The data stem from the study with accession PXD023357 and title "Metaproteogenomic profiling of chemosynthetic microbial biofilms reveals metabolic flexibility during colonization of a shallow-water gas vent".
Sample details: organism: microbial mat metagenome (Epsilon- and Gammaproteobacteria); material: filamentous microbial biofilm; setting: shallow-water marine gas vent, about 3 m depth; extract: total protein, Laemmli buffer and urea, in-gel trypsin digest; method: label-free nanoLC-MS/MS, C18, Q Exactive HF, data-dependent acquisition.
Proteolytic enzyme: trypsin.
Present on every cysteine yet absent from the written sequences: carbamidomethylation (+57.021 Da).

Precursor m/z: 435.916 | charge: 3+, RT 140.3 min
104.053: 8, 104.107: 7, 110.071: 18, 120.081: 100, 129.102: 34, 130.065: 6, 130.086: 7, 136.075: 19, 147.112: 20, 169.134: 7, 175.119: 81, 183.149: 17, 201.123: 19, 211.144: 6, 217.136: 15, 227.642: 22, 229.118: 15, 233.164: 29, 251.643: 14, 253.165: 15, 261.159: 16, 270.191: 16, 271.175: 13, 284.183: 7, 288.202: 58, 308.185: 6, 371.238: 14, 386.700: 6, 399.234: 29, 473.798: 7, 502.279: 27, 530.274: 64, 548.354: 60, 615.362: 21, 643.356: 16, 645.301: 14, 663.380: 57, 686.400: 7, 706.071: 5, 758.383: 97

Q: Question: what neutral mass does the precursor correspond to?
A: Applying (m/z − 1.00728) × 3 yields 1304.726 Da.

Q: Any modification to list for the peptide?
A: No modification to report.

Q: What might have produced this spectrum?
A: LREMLDLFLR
Confidence: firm, 99%
Also possible: nothing close

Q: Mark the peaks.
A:
y1 175.119
y2 288.202
y4 548.354
y5 663.380
b2 270.191
b3 399.234
b4 530.274
b5 643.356
b6 758.383
y2-NH3 271.175
b2-NH3 253.165
a3 371.238
a4 502.279
a5 615.362
internal LD-CO 201.123
internal LD 229.118
internal LF-CO 233.164
internal LF 261.159
M immonium 104.053
F immonium 120.081

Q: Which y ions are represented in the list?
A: y1, y2, y4 and y5.

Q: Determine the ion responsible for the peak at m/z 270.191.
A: m/z 270.191 corresponds to b2, i.e. the first 2 residues (LR), charge 1+.

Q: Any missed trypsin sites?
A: After R2; 1 in total.

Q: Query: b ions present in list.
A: b2, b3, b4, b5 and b6.